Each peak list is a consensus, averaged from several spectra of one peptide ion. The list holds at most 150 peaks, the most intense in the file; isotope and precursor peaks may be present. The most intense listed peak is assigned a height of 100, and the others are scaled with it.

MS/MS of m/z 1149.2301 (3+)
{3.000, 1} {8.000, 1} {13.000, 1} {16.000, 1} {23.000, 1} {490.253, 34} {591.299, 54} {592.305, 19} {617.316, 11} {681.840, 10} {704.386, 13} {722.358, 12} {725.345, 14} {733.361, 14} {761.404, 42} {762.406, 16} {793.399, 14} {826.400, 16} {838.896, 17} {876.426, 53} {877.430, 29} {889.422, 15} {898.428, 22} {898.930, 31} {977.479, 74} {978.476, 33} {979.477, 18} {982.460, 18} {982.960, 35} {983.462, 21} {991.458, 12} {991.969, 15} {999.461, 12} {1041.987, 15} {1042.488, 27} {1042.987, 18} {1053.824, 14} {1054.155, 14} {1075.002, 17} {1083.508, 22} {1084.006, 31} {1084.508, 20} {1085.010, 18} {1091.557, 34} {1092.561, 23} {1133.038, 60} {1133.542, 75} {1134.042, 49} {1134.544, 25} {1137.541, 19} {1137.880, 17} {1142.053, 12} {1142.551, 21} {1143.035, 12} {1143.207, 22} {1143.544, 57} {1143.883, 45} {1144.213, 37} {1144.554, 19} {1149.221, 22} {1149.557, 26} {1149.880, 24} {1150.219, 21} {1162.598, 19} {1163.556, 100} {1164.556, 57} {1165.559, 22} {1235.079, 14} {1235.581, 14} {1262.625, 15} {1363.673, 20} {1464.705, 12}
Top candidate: LGVPPEEAGAAVAAESSTGTWTTVWTDGLTSLDR
Estimated confidence: fairly high
PTMs: none
Chemical formula: C150H233N39O54
Calculated monoisotopic mass: 3444.6685 Da
Protein: Ribulose bisphosphate carboxylase large chain (rbcL, P00874)
Organism: Zea mays
Interpreted peaks:
ion	m/z
y4	490.253
y5	591.299
y5 M+1	592.305
y6	704.386
b7	722.358
y7	761.404
y7 M+1	762.406
b8	793.399
y8	876.426
y8 M+1	877.430
y9	977.479
y9 M+1	978.476
y9 M+2	979.477
y19^2+	1042.488
y19^2+ M+1	1042.987
b12	1091.557
b12 M+1	1092.561
precursor-H2O^3+	1143.207
precursor-NH3^3+	1143.544
precursor-NH3^3+ M+1	1143.883
precursor-NH3^3+ M+2	1144.213
precursor-NH3^3+ M+3	1144.554
precursor^3+	1149.221
precursor^3+ M+1	1149.557
precursor^3+ M+2	1149.880
precursor^3+ M+3	1150.219
b13	1162.598
y10	1163.556
y10 M+1	1164.556
y10 M+2	1165.559
y11	1262.625
y12	1363.673
y13	1464.705

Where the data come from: Sample source (organism): Zea mays. Precursors were fragmented using CID.